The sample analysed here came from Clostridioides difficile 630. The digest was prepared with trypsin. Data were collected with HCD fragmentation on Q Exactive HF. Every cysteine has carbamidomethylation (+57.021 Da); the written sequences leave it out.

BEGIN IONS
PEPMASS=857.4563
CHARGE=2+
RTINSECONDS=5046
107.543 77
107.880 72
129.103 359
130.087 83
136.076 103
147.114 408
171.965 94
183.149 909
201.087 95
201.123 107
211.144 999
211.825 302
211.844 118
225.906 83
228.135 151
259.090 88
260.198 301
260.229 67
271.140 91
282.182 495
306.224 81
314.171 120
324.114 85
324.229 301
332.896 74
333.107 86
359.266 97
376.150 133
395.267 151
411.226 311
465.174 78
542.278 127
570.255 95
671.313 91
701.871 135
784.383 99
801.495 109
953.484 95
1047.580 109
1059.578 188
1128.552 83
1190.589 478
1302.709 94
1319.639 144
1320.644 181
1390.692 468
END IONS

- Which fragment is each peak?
  211.144: b2
183.149: a2
282.182: int(PLA)
1390.692: y12
147.114: y1
129.103: y1-H2O
411.226: int(PLAE)
260.198: y2
324.229: b3
1059.578: y9
1320.644: y11 13C
395.267: b4
228.135: int(NL)
1319.639: y11
314.171: int(LAE)
801.495: y7
784.383: b7
359.266: y3
201.087: int(AE)
671.313: int(PLAEME)
130.087: y1-NH3

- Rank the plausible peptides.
  LPLAEMEETNLNVLK 99%

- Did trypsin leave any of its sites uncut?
  No site was missed.

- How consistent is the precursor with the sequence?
  The computed m/z is 857.4582; the error is therefore -2.2 ppm.

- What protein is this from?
  4-hydroxy-tetrahydrodipicolinate synthase (dapA2, Q17ZW8), residues 269 to 283.

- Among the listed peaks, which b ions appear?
  b2, b3, b4 and b7.